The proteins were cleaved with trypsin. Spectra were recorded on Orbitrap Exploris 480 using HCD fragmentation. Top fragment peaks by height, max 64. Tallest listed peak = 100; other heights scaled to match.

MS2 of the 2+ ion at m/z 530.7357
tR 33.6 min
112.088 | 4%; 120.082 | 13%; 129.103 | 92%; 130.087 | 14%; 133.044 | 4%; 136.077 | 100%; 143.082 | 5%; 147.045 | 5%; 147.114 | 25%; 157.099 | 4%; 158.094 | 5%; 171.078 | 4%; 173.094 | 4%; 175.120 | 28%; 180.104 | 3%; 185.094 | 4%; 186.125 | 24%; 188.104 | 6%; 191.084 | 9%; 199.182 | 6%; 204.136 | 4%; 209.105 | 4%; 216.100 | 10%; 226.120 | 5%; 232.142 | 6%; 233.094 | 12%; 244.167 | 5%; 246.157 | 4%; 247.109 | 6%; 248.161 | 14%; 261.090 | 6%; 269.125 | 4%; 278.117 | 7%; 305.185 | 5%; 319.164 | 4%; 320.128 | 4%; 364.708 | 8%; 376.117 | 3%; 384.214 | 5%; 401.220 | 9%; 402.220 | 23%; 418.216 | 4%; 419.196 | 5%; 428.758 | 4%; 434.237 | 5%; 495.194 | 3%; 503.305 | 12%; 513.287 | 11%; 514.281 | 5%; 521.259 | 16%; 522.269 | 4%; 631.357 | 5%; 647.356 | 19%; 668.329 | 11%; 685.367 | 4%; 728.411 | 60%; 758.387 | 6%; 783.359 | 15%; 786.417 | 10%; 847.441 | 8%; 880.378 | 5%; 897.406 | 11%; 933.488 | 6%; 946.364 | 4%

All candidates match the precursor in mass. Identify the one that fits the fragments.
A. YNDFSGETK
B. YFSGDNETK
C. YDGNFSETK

A, which is YNDFSGETK.

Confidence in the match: 99%
Interpreted peaks:
- imm(F), 120.082
- y1-H2O, 129.103
- y1-NH3, 130.087
- imm(Y), 136.077
- y1, 147.114
- y4-NH3²⁺, 209.105
- y2, 248.161
- b2-NH3, 261.090
- b2, 278.117
- b3-NH3, 376.117
- y5, 521.259
- y6, 668.329
- y7, 783.359
- y8-NH3, 880.378
- y8, 897.406